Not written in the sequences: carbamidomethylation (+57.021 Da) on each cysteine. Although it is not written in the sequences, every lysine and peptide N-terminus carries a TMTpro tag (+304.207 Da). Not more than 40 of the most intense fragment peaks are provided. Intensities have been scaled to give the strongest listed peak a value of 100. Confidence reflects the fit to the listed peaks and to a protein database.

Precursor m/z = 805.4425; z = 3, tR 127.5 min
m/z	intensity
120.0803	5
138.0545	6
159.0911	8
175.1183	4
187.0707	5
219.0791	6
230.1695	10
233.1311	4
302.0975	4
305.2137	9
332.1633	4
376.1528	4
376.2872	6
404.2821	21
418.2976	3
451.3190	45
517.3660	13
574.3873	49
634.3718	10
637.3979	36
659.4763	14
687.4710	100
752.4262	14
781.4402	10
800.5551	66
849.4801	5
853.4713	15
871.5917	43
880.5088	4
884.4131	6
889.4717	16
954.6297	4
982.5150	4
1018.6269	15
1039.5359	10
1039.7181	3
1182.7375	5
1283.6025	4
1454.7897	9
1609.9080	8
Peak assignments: 451.3190: y1; 637.3979: y2; 752.4262: y3; 853.4713: y4; 982.5150: y5; 1039.5359: y6; 1283.6025: y8; 404.2821: b1; 517.3660: b2; 574.3873: b3; 687.4710: b4; 800.5551: b5; 871.5917: b6; 1018.6269: b7; 954.6297: b7-CH4SO; 1182.7375: b9-CH4SO; 376.2872: a1; 659.4763: a4; 187.0707: int(EG); 219.0791: int(AM(ox)); 302.0975: int(DEG); 332.1633: int(LAM(ox)); 376.1528: int(M(ox)ID); 159.0911: Imm-W; 305.2137: whole tag
Sequences that fit:
#1 VLGILAM(ox)IDEGETDWK (99%)
Mods: oxidation on M7
Theoretical neutral mass: 2413.3060 Da
Precursor mass error: -0.1 ppm
Share of listed intensity explained: 83%
Backbone bonds with an ion: 14 of 15

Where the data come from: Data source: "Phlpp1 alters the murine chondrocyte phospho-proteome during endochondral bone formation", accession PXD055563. Species: Mus musculus. The sample: material: chondrocytes; extract: total protein (unenriched); fraction: 12. The digest was prepared with trypsin. The data come from Orbitrap Fusion Lumos.